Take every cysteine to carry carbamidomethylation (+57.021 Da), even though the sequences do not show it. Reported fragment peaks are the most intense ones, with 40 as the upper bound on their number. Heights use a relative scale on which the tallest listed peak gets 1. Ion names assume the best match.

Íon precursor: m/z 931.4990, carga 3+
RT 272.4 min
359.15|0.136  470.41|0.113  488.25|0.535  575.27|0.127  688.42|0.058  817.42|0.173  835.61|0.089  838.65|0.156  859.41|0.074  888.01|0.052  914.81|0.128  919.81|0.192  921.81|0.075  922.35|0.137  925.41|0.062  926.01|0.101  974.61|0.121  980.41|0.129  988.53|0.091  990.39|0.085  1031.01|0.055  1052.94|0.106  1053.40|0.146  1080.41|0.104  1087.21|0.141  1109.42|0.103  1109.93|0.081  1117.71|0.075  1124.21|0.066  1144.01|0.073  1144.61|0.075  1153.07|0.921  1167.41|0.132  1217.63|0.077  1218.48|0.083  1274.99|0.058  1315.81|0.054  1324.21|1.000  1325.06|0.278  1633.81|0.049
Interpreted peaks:
* 359.15 = y3 +LVK
* 488.25 = y4 +E
* 575.27 = y5 +S
* 688.42 = y6 +L
* 817.42 = y7 +E
* 988.53 = b18++
* 1053.40 = b19++ +E
* 1109.42 = b20++ +L
* 1153.07 = b21++ +S
* 1217.63 = b22++ +E
* 1144.01 = b21-H2O++
* 925.41 = prec-H2O+++
Ranked matches:
* ADVTKEDVIEFIANMSVLELSELVK | 90%
Monoisotopic mass: 2791.4565 Da; Intensity explained: 40%; Bonds covered: 5 of 24; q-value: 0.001; Source protein: Large ribosomal subunit protein bL12 (rplL, S7T7B5); Residues: 2-26; Protein's organism: Desulfococcus multivorans; Residues the ladder does not order: A1-L18, L23-K25

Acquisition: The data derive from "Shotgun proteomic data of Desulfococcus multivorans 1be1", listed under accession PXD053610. The analysed material came from Desulfococcus multivorans DSM 2059. Cell pellets lysed in urea/thiourea buffer, reduced (DTT), alkylated (iodoacetamide), trypsin in-solution digest; nanoLC trap-column with 25 cm C18, 240-min gradient; captive spray ESI, amaZon speed ETD ion trap, positive mode, top-20 MS/MS. Sample details: strain: 1be1 (DSM 2059); material: cells; extract: whole-cell lysate, tryptic digest (soluble proteins, shotgun). Digested with trypsin. MS used: Bruker Daltonics amaZon series. Fragment masses are of low resolution, good to about 0.5 m/z.